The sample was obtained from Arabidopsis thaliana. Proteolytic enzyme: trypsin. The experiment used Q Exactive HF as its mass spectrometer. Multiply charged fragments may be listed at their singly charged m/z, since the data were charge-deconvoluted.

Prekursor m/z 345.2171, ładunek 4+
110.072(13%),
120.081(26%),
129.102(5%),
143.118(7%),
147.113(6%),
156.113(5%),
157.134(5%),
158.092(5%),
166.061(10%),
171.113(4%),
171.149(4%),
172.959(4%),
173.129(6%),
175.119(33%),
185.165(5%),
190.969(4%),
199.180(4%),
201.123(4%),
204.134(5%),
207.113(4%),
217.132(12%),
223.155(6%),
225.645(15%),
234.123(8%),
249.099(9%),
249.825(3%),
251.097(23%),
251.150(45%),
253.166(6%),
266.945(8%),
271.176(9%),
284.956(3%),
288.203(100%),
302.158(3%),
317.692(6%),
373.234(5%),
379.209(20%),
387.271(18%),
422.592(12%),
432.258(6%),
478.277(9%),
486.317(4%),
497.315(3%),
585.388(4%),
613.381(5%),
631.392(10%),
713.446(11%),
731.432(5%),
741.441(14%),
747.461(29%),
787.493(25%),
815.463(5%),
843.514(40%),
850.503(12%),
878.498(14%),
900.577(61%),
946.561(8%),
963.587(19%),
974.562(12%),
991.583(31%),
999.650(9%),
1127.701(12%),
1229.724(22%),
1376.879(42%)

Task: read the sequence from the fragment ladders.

A precursor at m/z 345.2171 with charge 4+ means a neutral mass of 1376.839 Da.

y ladder, starting at 19.018 for water plus a proton, read from the C-terminus:
y1 175.119: +156.101 = R
y2 288.203: +113.084 = L/I
y3 387.271: +99.068 = V
y5 631.392: +244.121 = a gap, perhaps F + P, or L/I + M
y6 787.493: +156.101 = R
y7 900.577: +113.084 = L/I
y8 999.650: +99.073 = V
y9 1127.701: +128.051 = Q
Last y ion to whole peptide (MH+): 250.15 = a gap, perhaps H + L/I

b series, read from the N-terminus, starting from a proton (1.007):
b2 251.150: +250.143 = a gap, perhaps H + L/I
b3 379.209: +128.059 = Q
b4 478.277: +99.068 = V
b6 747.461: +269.184 = a gap, perhaps L/I + R
b8 991.583: +244.122 = a gap, perhaps F + P, or L/I + M
From the end of the b ladder to the whole peptide (MH+, less water): 368.25 = residues left unassigned

That gives [gap 250.143]QVLR[gap 244.122]VLR; these steps do not settle the rest. L = Leu or Ile.

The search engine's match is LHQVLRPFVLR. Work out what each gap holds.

LH accounts for the 250.143 gap (calc. 250.143).
PF accounts for the 244.122 gap (calc. 244.121).
The whole peptide comes to 1376.840 Da, against 1376.839 measured.

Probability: 99%
Ions assigned:
175.119: y1
288.203: y2
387.271: y3
631.392: y5
787.493: y6
900.577: y7
999.650: y8
1127.701: y9
251.150: b2
379.209: b3
478.277: b4
747.461: b6
249.825: b6 3+
991.583: b8
158.092: y1-NH3
271.176: y2-NH3
974.562: b8-NH3
223.155: a2
963.587: a8
497.315: QVLR internal
110.072: imm H
120.081: imm F